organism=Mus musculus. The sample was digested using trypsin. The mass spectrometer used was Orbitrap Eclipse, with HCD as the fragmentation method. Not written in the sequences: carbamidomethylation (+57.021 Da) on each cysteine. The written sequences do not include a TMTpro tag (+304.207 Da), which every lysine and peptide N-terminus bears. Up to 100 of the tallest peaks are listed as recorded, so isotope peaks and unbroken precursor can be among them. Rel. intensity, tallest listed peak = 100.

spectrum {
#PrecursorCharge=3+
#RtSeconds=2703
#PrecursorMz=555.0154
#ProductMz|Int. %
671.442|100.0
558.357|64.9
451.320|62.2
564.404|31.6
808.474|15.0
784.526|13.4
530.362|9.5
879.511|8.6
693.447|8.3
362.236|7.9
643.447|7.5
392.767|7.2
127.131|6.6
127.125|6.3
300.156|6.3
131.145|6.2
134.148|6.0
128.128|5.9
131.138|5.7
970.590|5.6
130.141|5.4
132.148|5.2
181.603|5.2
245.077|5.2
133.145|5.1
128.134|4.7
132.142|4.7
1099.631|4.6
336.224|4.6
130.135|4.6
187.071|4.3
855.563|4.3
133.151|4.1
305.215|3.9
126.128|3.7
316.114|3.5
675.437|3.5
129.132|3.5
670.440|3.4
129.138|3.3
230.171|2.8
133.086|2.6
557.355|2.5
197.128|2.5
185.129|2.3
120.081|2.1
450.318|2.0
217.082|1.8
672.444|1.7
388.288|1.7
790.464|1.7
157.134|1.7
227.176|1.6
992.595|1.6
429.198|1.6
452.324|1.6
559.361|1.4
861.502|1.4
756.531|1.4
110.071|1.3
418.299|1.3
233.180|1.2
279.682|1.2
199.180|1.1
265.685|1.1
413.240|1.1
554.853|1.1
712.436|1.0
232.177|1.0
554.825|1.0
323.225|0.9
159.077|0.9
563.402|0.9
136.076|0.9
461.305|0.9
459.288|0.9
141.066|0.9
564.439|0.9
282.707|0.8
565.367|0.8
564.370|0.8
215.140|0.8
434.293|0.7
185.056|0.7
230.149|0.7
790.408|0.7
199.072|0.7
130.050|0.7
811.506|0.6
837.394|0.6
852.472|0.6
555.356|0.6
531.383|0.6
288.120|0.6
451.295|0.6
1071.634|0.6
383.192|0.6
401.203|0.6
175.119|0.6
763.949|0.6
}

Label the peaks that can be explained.
- 451.320: y_1 +K
- 564.404: y_2 +I
- 282.707: y_2++
- 693.447: y_3 +E
- 808.474: y_4 +D
- 879.511: y_5 +A
- 992.595: y_6 +L
- 362.236: b_1 +G
- 459.288: b_2 +P
- 558.357: b_3 +V
- 671.442: b_4 +I
- 784.526: b_5 +L
- 855.563: b_6 +A
- 970.590: b_7 +D
- 1099.631: b_8 +E
- 434.293: y_1-NH3
- 675.437: y_3-H2O
- 790.464: y_4-H2O
- 861.502: y_5-H2O
- 530.362: a_3
- 643.447: a_4
- 756.531: a_5
- 1071.634: a_8
- 157.134: internal LA-CO
- 159.077: internal AD-CO
- 185.129: internal LA
- 187.071: internal AD
- 197.128: internal PV
- 199.180: internal IL-CO
- 217.082: internal DE-CO
- 227.176: internal IL
- 245.077: internal DE
- 300.156: internal LAD
- 316.114: internal ADE
- 413.240: internal ILAD
- 429.198: internal LADE
- 305.215: intact tag
- 126.128: reporter ion
- 127.125: reporter ion
- 127.131: reporter ion
- 128.128: reporter ion
- 128.134: reporter ion
- 129.132: reporter ion
- 129.138: reporter ion
- 130.135: reporter ion
- 130.141: reporter ion
- 131.138: reporter ion
- 131.145: reporter ion
- 132.142: reporter ion
- 132.148: reporter ion
- 133.145: reporter ion
- 133.151: reporter ion
- 134.148: reporter ion
- 452.324: y_1 isotope
- 559.361: b_3 isotope
- 672.444: b_4 isotope

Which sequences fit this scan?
{"GPVILADEIK": "very strong"}